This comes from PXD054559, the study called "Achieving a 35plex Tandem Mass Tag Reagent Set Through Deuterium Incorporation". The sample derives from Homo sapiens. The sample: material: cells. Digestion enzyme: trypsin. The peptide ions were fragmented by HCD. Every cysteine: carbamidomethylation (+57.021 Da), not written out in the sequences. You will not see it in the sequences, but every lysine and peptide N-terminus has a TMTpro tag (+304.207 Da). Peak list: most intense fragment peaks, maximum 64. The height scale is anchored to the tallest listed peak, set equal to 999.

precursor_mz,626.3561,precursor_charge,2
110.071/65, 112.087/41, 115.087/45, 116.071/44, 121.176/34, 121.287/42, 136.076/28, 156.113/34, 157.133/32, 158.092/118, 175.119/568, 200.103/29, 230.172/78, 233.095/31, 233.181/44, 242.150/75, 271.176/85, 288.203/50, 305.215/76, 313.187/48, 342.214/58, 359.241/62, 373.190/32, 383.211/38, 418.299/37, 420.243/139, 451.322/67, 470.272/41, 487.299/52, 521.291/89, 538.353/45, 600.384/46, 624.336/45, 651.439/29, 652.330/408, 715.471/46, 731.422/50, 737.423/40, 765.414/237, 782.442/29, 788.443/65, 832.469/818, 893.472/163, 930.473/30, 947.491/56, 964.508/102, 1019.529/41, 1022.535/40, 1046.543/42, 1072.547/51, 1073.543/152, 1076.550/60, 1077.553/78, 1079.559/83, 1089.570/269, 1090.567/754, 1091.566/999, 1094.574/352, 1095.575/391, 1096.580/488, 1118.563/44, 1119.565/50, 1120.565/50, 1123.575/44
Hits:
#1 DTMLQALR (almost certain)
PTMs: only the fixed ones | Monoisotopic mass: 1250.6977 Da | Precursor error: -0.1 ppm | Share of listed intensity explained: 41% | Bonds covered: 7 of 7 | Source protein: Stalled ribosome sensor GCN1 (GCN1, Q92616) | Species: Homo sapiens | Neutral mass: 1250.698 Da | Residues whose order the peaks leave open: none
Peak annotations:
110.071/65 unknown, 112.087/41 immonium R-NH3, 115.087/45 unknown, 116.071/44 unknown, 121.176/34 unknown, 121.287/42 unknown, 136.076/28 unknown, 156.113/34 unknown, 157.133/32 unknown, 158.092/118 y1-NH3, 175.119/568 y1, 200.103/29 unknown, 230.172/78 unknown, 233.095/31 unknown, 233.181/44 unknown, 242.150/75 unknown, 271.176/85 y2-NH3, 288.203/50 y2, 305.215/76 whole tag, 313.187/48 internal-LQA, 342.214/58 y3-NH3, 359.241/62 y3, 373.190/32 internal-MLQ, 383.211/38 unknown, 418.299/37 unknown, 420.243/139 b1, 451.322/67 unknown, 470.272/41 y4-NH3, 487.299/52 y4, 521.291/89 b2, 538.353/45 unknown, 600.384/46 y5, 624.336/45 a3, 651.439/29 unknown, 652.330/408 b3, 715.471/46 unknown, 731.422/50 y6, 737.423/40 a4, 765.414/237 b4, 782.442/29 unknown, 788.443/65 unknown, 832.469/818 y7, 893.472/163 b5, 930.473/30 unknown, 947.491/56 b6-NH3, 964.508/102 b6, 1019.529/41 unknown, 1022.535/40 unknown, 1046.543/42 unknown, 1072.547/51 unknown, 1073.543/152 unknown, 1076.550/60 unknown, 1077.553/78 unknown, 1079.559/83 unknown, 1089.570/269 unknown, 1090.567/754 unknown, 1091.566/999 unknown, 1094.574/352 unknown, 1095.575/391 unknown, 1096.580/488 unknown, 1118.563/44 unknown, 1119.565/50 unknown, 1120.565/50 unknown, 1123.575/44 unknown